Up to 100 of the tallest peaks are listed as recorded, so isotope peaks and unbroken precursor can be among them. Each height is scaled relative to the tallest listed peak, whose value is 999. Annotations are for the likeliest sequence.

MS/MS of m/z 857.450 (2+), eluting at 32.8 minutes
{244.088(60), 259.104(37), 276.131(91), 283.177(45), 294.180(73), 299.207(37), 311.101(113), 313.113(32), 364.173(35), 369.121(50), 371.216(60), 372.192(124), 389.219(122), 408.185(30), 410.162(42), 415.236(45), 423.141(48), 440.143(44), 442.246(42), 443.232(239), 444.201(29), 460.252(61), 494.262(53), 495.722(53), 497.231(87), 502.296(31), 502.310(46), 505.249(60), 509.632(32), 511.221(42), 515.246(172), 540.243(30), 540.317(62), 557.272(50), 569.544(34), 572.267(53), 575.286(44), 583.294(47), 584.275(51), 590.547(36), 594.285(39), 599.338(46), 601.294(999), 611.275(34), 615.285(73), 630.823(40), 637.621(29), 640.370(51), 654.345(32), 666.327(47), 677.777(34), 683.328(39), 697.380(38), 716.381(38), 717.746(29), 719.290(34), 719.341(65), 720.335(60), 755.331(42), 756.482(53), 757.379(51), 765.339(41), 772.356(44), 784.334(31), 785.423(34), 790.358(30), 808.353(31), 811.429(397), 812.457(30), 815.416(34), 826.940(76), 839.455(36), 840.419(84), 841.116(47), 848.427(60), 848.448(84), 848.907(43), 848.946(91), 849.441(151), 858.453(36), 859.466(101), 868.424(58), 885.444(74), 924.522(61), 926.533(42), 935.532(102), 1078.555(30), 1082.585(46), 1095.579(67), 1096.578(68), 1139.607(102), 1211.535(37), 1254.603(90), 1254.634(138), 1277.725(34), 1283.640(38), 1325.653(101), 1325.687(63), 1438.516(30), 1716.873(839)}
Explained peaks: y6 601.29, y8 811.43, y9 924.52, y11 1082.59, y12 1139.61, y13 1254.63, y14 1325.65, b2 276.13, b3 389.22, b4 460.25, b5 575.29, b8 790.36, y6-H2O 583.29, y6-NH3 584.28, y14-H2O^2 654.35, b2-NH3 259.10, b3-NH3 372.19, b4-H2O 442.25, b4-NH3 443.23, b5-H2O 557.27, b6-NH3 615.29, b8-H2O 772.36, b9-H2O 885.44, b11-H2O 1095.58, b11-NH3 1096.58, parent-H2O^2 848.45, parent-H2O^2 isotope 848.95, parent-H2O^2 2nd isotope 849.44
Proposed sequence: QFLAN[Deamidated]GGTLPLPGGENK
Estimated confidence: 0.99
Close rivals: n/a
Molecular formula: C76H120N20O25
Theoretical neutral mass: 1712.8733 Da
Share of listed intensity explained: 44%
Bond coverage: 8 of 16
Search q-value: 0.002
Observed mass: 1712.885 Da
Order not fixed by the main ion series: Q1-F2, G7-T8, P10-L11, P12-K17

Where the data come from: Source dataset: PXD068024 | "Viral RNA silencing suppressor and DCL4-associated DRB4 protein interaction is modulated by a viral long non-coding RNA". Taxonomy: Nicotiana benthamiana. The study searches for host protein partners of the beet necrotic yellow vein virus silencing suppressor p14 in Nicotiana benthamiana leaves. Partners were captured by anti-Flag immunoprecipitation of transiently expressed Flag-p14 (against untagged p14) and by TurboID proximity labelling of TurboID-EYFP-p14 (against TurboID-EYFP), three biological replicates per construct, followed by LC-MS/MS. Experimental condition: material: leaf; treatment: TurboID-EYFP-p14 (bait); extract: streptavidin enrichment of biotinylated proteins; dose: 200 µM biotin; time: 40 h post-infiltration plus 6 h biotin; method: timsTOF Pro 2, DDA. Cleavage enzyme: trypsin.